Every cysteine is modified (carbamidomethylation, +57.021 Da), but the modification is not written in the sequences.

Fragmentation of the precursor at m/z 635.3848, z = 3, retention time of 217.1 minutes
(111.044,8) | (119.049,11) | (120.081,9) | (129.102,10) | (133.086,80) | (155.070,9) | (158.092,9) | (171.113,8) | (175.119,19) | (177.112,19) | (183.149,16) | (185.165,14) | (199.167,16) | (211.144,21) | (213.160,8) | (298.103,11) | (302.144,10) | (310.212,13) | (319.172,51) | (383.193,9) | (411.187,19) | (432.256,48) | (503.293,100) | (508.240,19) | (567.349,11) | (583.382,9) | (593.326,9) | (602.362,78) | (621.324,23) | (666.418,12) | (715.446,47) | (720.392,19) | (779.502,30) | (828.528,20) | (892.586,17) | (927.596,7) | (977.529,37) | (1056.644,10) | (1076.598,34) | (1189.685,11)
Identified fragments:
ion	m/z
y1-NH3	158.09
VA internal	171.11
y1	175.12
LP-CO internal	183.15
LV-CO internal	185.17
LP internal	211.14
LV internal	213.16
b3	298.10
y3-NH3	302.14
PLV internal	310.21
y3	319.17
a4	383.19
b4	411.19
y4	432.26
y5	503.29
b5	508.24
PLVKE internal	567.35
a6	593.33
y6	602.36
b6	621.32
PLVKEV internal	666.42
y7	715.45
b7	720.39
y8	828.53
y9	927.60
b9	977.53
y10	1056.64
b10	1076.60
b11	1189.69
Top candidate: (pyro)-QGELPLVKEVLLVALGSR [very strong, 99%]
Molecular formula: C87H150N22O25
Precursor mass error: +9.6 ppm
Bonds covered: 14 of 17
Species: Homo sapiens
Observed mass: 1903.133 Da

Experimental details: Origin (species): Homo sapiens. The sample: material: breast tumour tissue (FFPE) spiked with super-SILAC mix. Peptides were generated by digestion with trypsin. Ion dissociation was performed by HCD.